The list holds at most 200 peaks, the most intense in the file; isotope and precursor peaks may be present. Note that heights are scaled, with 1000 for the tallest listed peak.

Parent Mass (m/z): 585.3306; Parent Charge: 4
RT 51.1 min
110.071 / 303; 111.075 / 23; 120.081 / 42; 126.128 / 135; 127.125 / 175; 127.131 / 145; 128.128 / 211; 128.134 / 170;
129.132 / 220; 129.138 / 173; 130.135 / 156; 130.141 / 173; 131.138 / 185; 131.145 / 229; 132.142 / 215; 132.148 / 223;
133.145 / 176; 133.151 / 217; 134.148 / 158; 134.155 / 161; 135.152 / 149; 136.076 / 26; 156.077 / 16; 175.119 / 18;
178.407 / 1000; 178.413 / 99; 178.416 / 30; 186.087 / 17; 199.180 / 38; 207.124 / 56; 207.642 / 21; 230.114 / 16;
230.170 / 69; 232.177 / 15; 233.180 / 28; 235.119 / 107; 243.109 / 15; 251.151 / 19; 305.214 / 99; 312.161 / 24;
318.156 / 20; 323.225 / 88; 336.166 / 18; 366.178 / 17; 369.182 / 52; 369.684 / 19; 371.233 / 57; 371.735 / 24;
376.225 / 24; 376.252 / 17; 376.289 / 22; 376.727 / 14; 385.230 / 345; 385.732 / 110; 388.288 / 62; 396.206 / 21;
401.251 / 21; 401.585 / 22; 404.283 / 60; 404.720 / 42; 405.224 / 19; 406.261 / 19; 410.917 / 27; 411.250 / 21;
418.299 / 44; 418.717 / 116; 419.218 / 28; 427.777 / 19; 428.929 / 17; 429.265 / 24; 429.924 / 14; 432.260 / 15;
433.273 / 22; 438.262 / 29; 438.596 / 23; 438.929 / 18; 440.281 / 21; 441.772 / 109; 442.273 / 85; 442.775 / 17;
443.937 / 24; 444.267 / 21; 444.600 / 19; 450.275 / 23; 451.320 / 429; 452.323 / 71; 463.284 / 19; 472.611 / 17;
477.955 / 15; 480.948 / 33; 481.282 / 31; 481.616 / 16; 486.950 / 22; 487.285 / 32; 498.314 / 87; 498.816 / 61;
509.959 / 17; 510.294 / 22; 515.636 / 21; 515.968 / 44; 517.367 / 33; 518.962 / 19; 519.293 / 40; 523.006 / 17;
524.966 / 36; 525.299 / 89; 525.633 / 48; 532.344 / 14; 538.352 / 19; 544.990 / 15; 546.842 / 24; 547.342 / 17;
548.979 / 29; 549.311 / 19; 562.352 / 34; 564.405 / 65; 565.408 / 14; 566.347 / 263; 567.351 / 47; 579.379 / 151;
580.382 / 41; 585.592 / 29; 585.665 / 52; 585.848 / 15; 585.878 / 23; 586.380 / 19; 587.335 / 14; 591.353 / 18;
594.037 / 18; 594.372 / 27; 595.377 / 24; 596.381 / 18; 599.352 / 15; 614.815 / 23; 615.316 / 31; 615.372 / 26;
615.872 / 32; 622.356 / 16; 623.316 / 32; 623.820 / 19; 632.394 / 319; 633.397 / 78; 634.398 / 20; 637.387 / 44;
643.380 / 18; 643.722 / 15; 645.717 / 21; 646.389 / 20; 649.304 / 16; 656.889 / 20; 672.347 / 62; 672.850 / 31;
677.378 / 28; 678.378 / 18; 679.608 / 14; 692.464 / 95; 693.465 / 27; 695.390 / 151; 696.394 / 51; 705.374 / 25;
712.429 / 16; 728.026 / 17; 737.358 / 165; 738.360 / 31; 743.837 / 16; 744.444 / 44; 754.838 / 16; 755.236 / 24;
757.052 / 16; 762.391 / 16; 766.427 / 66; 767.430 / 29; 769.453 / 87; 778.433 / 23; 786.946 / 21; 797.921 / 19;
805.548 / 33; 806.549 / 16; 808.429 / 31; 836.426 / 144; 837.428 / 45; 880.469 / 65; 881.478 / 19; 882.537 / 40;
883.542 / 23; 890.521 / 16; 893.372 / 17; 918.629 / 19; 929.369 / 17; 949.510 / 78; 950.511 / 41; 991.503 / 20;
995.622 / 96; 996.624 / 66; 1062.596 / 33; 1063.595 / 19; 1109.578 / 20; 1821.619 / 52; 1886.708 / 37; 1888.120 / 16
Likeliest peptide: (+304.21)-VLDHLLPHTQNAEDK(+304.21), 0.99
Modifications: a TMTpro tag on the N-terminus and a TMTpro tag on K15 | Chemical formula: C91[13C]14H170N24[15N]4O31 | Calculated mass: 2337.2938 Da | Error: -0.2 ppm | Intensity explained: 60% | Bonds covered: 13 of 14 | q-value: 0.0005 | Source protein: E3 ubiquitin-protein ligase HUWE1 (HUWE1, Q7Z6Z7) | Location: 2112-2126 | Species: Homo sapiens | Specificity: one end was not made by the enzyme | Order taken from the database: T9-Q10
Marked peaks: 110.071 immonium H, 111.075 immonium H+i, 126.128 reporter, 127.125 reporter, 127.131 reporter, 128.128 reporter, 128.134 reporter, 129.132 reporter, 129.138 reporter, 130.135 reporter, 130.141 reporter, 131.138 reporter, 131.145 reporter, 132.142 reporter, 132.148 reporter, 133.145 reporter, 133.151 reporter, 134.148 reporter, 134.155 reporter, 135.152 reporter, 186.087 internal NA, 207.124 internal PH-CO, 230.114 internal TQ, 235.119 internal PH, 243.109 internal QN, 251.151 internal HL, 305.214 whole tag, 318.156 internal PHT-H2O, 336.166 internal PHT, 366.178 internal LDH, 376.225 b4-H2O^2, 376.289 a1, 376.727 b4-H2O^2+i, 385.230 b4^2, 385.732 b4^2+i, 404.283 b1, 441.772 b5^2, 442.273 b5^2+i, 442.775 b5^2+2i, 451.320 y1, 452.323 y1+i, 486.950 b10^3, 487.285 b10^3+i, 498.314 b6^2, 498.816 b6^2+i, 517.367 b2, 524.966 b11^3, 546.842 b7^2, 547.342 b7^2+i, 566.347 y2, 567.351 y2+i, 614.815 y8-H2O^2, 615.316 y8-H2O^2+i, 615.372 b8^2, 615.872 b8^2+i, 632.394 b3, 633.397 b3+i, 634.398 b3+2i, 649.304 internal PHTQNA, 656.889 b9-H2O^2, 672.347 y9^2, 672.850 y9^2+i, 677.378 y3-H2O, 678.378 y3-H2O+i, 695.390 y3, 696.394 y3+i, 766.427 y4, 767.430 y4+i, 769.453 b4, 778.433 b11-NH3^2, 786.946 b11^2, 880.469 y5, 881.478 y5+i, 882.537 b5, 883.542 b5+i, 991.503 y6-NH3, 995.622 b6, 996.624 b6+i, 1109.578 y7

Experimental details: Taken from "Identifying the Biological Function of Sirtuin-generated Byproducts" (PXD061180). Sample origin: Homo sapiens. Sample conditions: strain: HCT116; material: cell lysate; extract: soluble fraction after 48-58 °C heat gradient; multiplexed treatments: water control, O-acetyl-ADP-ribose, ADP-ribose, nicotinamide, NAD, AMP (1 mM each). For digestion, trypsin was used. Note that the data were acquired on Orbitrap Fusion Lumos with HCD fragmentation.